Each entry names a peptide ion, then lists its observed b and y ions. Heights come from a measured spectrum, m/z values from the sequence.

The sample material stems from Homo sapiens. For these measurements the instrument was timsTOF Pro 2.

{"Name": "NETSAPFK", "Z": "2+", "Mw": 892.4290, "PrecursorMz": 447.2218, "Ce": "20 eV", "Mz": [244.093, 294.181, 345.140, 391.234, 432.173, 462.271, 549.303, 650.351, 779.393], "i": [42.68, 21.22, 17.18, 42.16, 12.37, 39.40, 81.54, 100.00, 19.45], "label": ["b2", "y2", "b3", "y3", "b4", "y4", "y5", "y6", "y7"]}

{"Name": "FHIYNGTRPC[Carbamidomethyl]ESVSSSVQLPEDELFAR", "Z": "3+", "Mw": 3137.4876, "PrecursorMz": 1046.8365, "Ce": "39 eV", "Mz": [285.135, 561.282, 824.880, 976.473, 989.495, 1025.476, 1082.018, 1089.557, 1217.616], "i": [88.04, 100.00, 73.49, 63.23, 52.98, 98.29, 7.69, 56.40, 70.95], "label": ["b2", "b4", "b14^2+", "y8", "b8", "b18^2+", "b19^2+", "y9", "y10"]}

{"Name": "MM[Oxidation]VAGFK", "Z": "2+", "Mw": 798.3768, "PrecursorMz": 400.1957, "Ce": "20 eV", "Mz": [279.083, 351.203, 422.240, 506.210, 521.308, 668.344], "i": [21.88, 18.75, 34.38, 22.99, 100.00, 95.31], "label": ["b2", "y3", "y4", "b5", "y5", "y6"]}

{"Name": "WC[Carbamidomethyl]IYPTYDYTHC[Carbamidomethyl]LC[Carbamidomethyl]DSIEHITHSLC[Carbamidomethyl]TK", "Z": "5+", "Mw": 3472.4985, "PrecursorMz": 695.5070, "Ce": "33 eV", "Mz": [347.117, 408.191, 460.201, 548.782, 608.307, 613.303, 623.265, 745.366, 821.365, 846.414, 959.498, 1106.501, 1189.482, 1377.601], "i": [68.90, 79.83, 88.23, 100.00, 61.33, 50.44, 85.69, 45.39, 41.19, 68.90, 45.39, 84.03, 79.83, 90.77], "label": ["b2", "y3", "b3", "y9^2+", "y5", "y10^2+", "b4", "y6", "b6", "y7", "y8", "y18^2+", "b18^2+", "y22^2+"]}

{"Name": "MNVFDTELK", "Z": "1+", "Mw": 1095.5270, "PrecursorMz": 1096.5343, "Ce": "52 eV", "Mz": [260.197, 605.314, 607.254, 752.383, 837.345, 851.451, 950.429], "i": [49.19, 75.68, 29.10, 35.45, 37.57, 100.00, 26.46], "label": ["y2", "y5", "b5", "y6", "b7", "y7", "b8"]}